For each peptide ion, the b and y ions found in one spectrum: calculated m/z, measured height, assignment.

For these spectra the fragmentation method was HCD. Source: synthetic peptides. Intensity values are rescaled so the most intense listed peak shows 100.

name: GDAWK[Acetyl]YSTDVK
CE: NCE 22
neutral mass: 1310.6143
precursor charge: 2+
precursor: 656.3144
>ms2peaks
147.113 15 (y_1)
173.056 3 (b_2)
244.093 10 (b_3)
246.181 16 (y_2)
361.208 8 (y_3)
430.172 19 (b_4)
441.732 2 (y_7^2)
462.256 12 (y_4)
534.772 60 (y_8^2)
549.288 35 (y_5)
570.290 43 (y_9^2)
583.262 2 (b_10^2)
600.278 40 (b_5)
627.804 2 (y_10^2)
712.351 100 (y_6)
763.341 15 (b_6)
850.373 5 (b_7)
882.457 82 (y_7)
951.421 2 (b_8)
1066.448 7 (b_9)
1068.536 17 (y_8)
1139.573 4 (y_9)
1165.516 10 (b_10)
END

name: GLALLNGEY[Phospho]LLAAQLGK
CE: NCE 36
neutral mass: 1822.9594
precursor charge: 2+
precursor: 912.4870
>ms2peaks
147.113 15 (y_1)
171.113 50 (b_2)
204.134 27 (y_2)
242.150 100 (b_3)
317.218 26 (y_3)
355.234 30 (b_4)
445.277 20 (y_4)
516.314 41 (y_5)
587.351 44 (y_6)
700.435 26 (y_7)
813.519 6 (y_8)
1056.549 8 (y_9)
1242.613 22 (y_11)
1356.656 6 (y_12)
END

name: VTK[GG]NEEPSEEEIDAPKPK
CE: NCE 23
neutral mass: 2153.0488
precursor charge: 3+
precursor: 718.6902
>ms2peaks
147.113 3 (y_1)
201.123 20 (b_2)
244.166 24 (y_2)
270.679 12 (y_5^2)
384.734 9 (y_7^2)
443.261 25 (b_3)
449.256 9 (y_8^2)
456.725 5 (b_7^2)
469.313 32 (y_4)
500.241 7 (b_8^2)
513.777 11 (y_9^2)
540.350 45 (y_5)
557.304 6 (b_4)
564.762 10 (b_9^2)
578.298 5 (y_10^2)
629.283 20 (b_10^2)
655.377 76 (y_6)
670.341 100 (y_12^2)
686.347 30 (b_5)
693.805 41 (b_11^2)
734.862 25 (y_13^2)
750.347 11 (b_12^2)
768.461 40 (y_7)
799.383 17 (y_14^2)
807.860 24 (b_13^2)
815.389 49 (b_6)
843.379 8 (b_14^2)
856.405 66 (y_15^2)
897.504 28 (y_8)
955.953 7 (b_16^2)
977.474 76 (y_16^2)
999.474 7 (b_8)
1026.547 23 (y_9)
1027.997 19 (y_17^2)
1128.517 8 (b_9)
1155.589 6 (y_10)
1242.621 7 (y_11)
1257.559 5 (b_10)
1339.674 12 (y_12)
1386.602 10 (b_11)
END

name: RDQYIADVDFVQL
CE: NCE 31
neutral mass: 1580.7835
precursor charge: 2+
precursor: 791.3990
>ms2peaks
132.102 6 (y_1)
260.160 37 (y_2)
272.135 4 (b_2)
359.229 6 (y_3)
374.193 4 (b_6^2)
400.194 2 (b_3)
431.706 8 (b_7^2)
481.241 6 (b_8^2)
538.754 6 (b_9^2)
563.257 10 (b_4)
676.341 25 (b_5)
747.378 17 (b_6)
862.405 46 (b_7)
961.474 12 (b_8)
1076.501 100 (b_9)
1223.569 59 (b_10)
1322.638 47 (b_11)
END

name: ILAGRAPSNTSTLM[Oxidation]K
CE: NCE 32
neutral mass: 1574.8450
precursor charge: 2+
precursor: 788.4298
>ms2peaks
147.113 52 (y_1)
227.175 57 (b_2)
294.148 100 (y_2)
298.213 9 (b_3)
407.232 26 (y_3)
491.277 22 (b_10^2)
508.280 13 (y_4)
511.335 26 (b_5)
534.793 4 (b_11^2)
582.372 26 (b_6)
585.317 13 (b_12^2)
595.312 9 (y_5)
641.859 4 (b_13^2)
675.346 17 (y_13^2)
696.360 4 (y_6)
731.888 9 (y_14^2)
880.500 26 (b_9)
981.548 30 (b_10)
994.487 13 (y_9)
1065.525 4 (y_10)
1068.580 30 (b_11)
1169.627 74 (b_12)
1278.647 4 (y_12)
1282.711 78 (b_13)
1349.684 9 (y_13)
1429.747 13 (b_14)
END